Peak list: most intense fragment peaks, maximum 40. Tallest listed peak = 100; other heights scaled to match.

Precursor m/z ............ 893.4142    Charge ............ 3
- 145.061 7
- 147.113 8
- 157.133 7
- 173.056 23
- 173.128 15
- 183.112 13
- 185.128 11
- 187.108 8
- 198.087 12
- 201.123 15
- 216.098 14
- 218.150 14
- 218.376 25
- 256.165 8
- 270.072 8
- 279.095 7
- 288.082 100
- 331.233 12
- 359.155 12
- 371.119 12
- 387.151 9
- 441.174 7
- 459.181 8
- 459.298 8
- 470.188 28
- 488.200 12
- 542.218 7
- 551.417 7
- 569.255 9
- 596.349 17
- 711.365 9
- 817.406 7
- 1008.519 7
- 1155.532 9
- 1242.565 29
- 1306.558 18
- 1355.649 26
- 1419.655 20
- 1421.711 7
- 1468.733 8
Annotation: 145.061 (a_2) | 147.113 (y_1) | 157.133 (internal-IA-28) | 173.056 (b_2) | 185.128 (internal-IA) | 198.087 (internal-TN-18) | 201.123 (y_2-17) | 216.098 (internal-TN) | 218.150 (y_2) | 270.072 (b_3-18) | 288.082 (b_3) | 331.233 (y_3) | 359.155 (a_4) | 387.151 (b_4) | 459.298 (y_4) | 470.188 (b_5-18) | 488.200 (b_5) | 569.255 (b_6-18) | 596.349 (y_5) | 817.406 (y_14(2+)) | 1242.565 (b_13-17) | 1306.558 (y_11) | 1355.649 (b_14-17) | 1419.655 (y_12)
Candidate: DGDVTVTNDGATILSM(+15.99)M(+15.99)DVDHQIAK
Est. probability: 99%
Formula: C109H180N30O44S2; Calculated monoisotopic mass: 2677.2211 Da; Error: -0.1 ppm; Source protein: T-complex protein 1 subunit epsilon (CCT5, P48643); Location: 65-89

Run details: Sample source (organism): Homo sapiens. Experimental condition: material: cells; extract: streptavidin pull-down of biotinylated proteins. Enzymatic digestion was performed using trypsin. The instrument used was Q Exactive HF. Peaks come from MaxQuant's processed lists, in which most multiply charged fragments are given as 1+.